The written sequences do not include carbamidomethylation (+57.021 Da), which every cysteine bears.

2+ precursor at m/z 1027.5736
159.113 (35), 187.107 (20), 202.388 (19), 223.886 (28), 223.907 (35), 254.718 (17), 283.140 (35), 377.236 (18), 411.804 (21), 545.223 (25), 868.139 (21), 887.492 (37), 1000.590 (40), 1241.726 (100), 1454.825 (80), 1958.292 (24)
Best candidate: AFPANVNVAAVLSLAGIGVDR (prob. 0.60)
What each peak is: y13+ = 1241.726, y15+ = 1454.825, y10+ = 1000.590, y9+ = 887.492, int. PAN = 283.140

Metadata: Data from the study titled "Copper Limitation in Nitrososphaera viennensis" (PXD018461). Organism: Nitrososphaera viennensis EN76. Sample details: strain: EN76; material: cells; treatment: copper limitation (TETA chelator); time: 13 days; extract: TRIzol protein extract. The protease used was trypsin. The measurements were made on Q Exactive Plus. Multiply charged fragments may be listed at their singly charged m/z, since the data were charge-deconvoluted.